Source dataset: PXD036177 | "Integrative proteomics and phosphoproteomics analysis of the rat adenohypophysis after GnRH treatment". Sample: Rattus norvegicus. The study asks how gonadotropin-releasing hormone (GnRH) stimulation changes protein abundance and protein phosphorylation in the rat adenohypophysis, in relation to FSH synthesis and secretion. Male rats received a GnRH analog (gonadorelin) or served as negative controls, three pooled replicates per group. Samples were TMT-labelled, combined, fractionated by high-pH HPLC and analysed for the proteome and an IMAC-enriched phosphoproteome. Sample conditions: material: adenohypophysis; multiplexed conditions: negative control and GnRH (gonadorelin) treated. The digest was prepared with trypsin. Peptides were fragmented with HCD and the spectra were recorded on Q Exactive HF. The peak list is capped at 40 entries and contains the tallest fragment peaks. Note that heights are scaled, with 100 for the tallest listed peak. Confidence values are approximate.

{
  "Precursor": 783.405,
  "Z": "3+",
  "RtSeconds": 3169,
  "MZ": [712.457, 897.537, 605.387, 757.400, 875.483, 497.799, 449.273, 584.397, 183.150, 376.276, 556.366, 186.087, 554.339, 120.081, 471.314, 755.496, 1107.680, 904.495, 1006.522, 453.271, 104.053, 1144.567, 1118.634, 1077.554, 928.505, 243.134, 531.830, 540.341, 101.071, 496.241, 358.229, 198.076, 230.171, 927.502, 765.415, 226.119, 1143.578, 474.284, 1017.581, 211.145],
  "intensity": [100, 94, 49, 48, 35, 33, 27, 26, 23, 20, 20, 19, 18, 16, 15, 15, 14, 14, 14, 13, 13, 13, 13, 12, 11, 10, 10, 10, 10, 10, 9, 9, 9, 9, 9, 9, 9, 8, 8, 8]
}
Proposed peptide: [+229.1629]-GIGVFGDMAQDTGIPADIWR (0.90)
PTMs: a TMT 6/10/11-plex tag on the N-terminus | Formula: C102[13C]4H163N26[15N]O31S | Explained intensity: 26% | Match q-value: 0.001 | Source protein: Methionine--tRNA ligase, cytoplasmic (Mars1, D3Z941) | Position in protein: 601-620 | Observed mass: 2347.193 Da
Assigned peaks: 101.071 imm. Q, 104.053 imm. M, 120.081 imm. F, 230.171 cleaved tag, 474.284 y3, 556.366 b4, 757.400 y6, 875.483 b7, 927.502 y8, 928.505 y8 M+1, 1006.522 b8, 1077.554 b9, 1143.578 y10